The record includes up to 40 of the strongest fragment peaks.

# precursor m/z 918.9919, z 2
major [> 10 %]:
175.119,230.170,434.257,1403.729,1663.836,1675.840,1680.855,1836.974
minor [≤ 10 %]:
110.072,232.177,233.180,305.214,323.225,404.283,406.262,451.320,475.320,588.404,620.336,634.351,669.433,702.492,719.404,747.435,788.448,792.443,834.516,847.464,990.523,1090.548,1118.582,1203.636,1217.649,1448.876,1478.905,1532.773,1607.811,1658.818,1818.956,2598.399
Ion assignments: y1 +R = 175.119, y6 = 634.351, y7 +I = 747.435, y9 +NE = 990.523, y10 +Q = 1118.582, y11 +V = 1217.649, y12 +W = 1403.729, b1 +[TMTpro]-E = 434.257, b2 +W = 620.336, b3 +V = 719.404, b4 +Q = 847.464, b6 +NE = 1090.548, b7 +I = 1203.636, a1 = 406.262, parent = 1836.974, intact tag = 305.214
Hits:
  [TMTpro]-EWVQNEISATSIR [0.99]
Precursor error: -0.5 ppm | Backbone bonds with an ion: 7 of 12 | Order not fixed by the main ion series: N5-E6, S8-I12

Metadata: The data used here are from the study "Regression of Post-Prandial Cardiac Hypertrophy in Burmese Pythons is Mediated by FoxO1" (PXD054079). This one is from Python bivittatus. Recorded for this sample: material: heart ventricle tissue; mixed: pooled feeding timepoints (TMT multiplex). Proteins were subjected to digestion with trypsin. These spectra were measured on Q Exactive HF-X. Processing: isotope clusters collapsed and converted to charge 1; other peaks left as measured.